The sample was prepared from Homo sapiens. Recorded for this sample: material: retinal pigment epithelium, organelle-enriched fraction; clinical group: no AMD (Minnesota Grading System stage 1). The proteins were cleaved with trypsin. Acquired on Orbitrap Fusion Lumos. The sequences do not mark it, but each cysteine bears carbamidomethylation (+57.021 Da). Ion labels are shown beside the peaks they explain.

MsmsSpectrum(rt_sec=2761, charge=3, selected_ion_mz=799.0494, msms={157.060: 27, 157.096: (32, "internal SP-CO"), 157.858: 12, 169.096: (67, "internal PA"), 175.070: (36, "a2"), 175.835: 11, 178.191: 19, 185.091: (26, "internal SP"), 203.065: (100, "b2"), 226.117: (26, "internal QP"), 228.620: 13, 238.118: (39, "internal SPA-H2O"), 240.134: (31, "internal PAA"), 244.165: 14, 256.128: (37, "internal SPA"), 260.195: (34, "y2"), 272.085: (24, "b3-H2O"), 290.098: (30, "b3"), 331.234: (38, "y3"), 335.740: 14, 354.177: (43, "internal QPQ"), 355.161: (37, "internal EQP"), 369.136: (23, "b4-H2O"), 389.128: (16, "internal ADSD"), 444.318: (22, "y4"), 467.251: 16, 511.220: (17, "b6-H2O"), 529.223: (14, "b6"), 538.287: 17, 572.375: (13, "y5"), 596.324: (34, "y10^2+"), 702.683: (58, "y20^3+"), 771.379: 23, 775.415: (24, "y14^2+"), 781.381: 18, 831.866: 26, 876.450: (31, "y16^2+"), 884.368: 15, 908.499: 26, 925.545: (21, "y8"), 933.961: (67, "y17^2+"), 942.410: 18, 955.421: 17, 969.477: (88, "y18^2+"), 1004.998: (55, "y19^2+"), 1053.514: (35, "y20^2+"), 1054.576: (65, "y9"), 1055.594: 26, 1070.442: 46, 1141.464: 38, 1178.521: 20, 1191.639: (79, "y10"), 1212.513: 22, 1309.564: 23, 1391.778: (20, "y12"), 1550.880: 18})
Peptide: SDSPAADSDASSLHEQPQQIAIK
Confidence: confident
Other candidates: none close
Mods: none | Calculated monoisotopic mass: 2394.1299 Da | Explained intensity: 73% | Backbone bonds with an ion: 15 of 22 | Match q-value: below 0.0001 | Protein: Microfibrillar-associated protein 3-like (MFAP3L, O75121) | Neutral mass: 2394.126 Da | Residues the ladder does not order: S1-D2, S8-D9, A10-S11, S12-L13, Q16-Q18, I22-K23